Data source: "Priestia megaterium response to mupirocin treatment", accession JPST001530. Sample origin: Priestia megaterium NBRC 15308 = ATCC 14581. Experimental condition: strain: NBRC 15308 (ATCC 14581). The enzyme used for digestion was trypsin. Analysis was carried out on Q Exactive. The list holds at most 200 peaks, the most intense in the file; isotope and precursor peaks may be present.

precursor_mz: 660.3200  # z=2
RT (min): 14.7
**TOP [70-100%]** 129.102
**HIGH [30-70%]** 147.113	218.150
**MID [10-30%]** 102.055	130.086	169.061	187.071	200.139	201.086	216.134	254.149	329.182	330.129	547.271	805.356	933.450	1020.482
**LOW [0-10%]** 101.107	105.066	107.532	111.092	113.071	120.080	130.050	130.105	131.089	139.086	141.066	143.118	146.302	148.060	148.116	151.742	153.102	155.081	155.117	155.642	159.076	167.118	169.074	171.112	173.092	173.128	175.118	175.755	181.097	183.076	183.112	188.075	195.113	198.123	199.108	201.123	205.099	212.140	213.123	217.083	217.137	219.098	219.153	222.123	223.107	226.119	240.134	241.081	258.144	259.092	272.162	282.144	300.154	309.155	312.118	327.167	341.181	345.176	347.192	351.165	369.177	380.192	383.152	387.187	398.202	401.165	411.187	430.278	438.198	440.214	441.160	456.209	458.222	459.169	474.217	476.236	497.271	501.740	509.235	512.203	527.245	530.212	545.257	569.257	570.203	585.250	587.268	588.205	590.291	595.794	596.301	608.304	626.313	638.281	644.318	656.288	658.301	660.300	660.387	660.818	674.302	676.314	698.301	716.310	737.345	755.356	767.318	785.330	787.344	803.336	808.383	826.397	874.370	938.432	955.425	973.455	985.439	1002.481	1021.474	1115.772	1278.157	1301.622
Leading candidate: EGISKEEAEEAK
Estimated confidence: very strong
Modified residues: none
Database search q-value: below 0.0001
Fragment assignments:
y1 +K	147.113
y2 +A	218.150
y3 +E	347.192
y4 +E	476.236
y5 +A	547.271
y6 +E	676.314
y7 +E	805.356
y8 +K	933.450
y9 +S	1020.482
y11++ +GI	595.794
b2 +EG	187.071
b3 +I	300.154
b4 +S	387.187
b6 +KE	644.318
b9 +EAE	973.455
b11++ +EA	587.268
y1-H2O	129.102
y1-NH3	130.086
y2-H2O	200.139
y2-NH3	201.123
y3-H2O	329.182
y4-H2O	458.222
y6-H2O	658.301
y7-H2O	787.344
y9-H2O	1002.481
y9-H2O++	501.740
b2-H2O	169.061
b3-H2O	282.144
b4-H2O	369.177
b5-H2O	497.271
b6-H2O	626.313
b7-H2O	755.356
b8-H2O	826.397
a1	102.055
a2	159.076
a3	272.162
int. GI-CO	143.118
int. GI	171.112
int. EA-CO	173.092
int. EA-H2O	183.076
int. SK-H2O	198.123
int. EA	201.086
int. SK	216.134
int. KE-H2O	240.134
int. EE-H2O	241.081
int. KE	258.144
int. EE	259.092
int. EEA-H2O	312.118
int. SKE-H2O	327.167
int. EEA	330.129
int. SKE	345.176
int. AEEA	401.165
int. EEAE	459.169
int. SKEE	474.217
imm K	101.107
y1-H2O iso1	130.105
y1-NH3 iso1	131.089
y1 iso1	148.116
b2 iso1	188.075
int. SK iso1	217.137
y2 iso1	219.153
y11++ iso1	596.301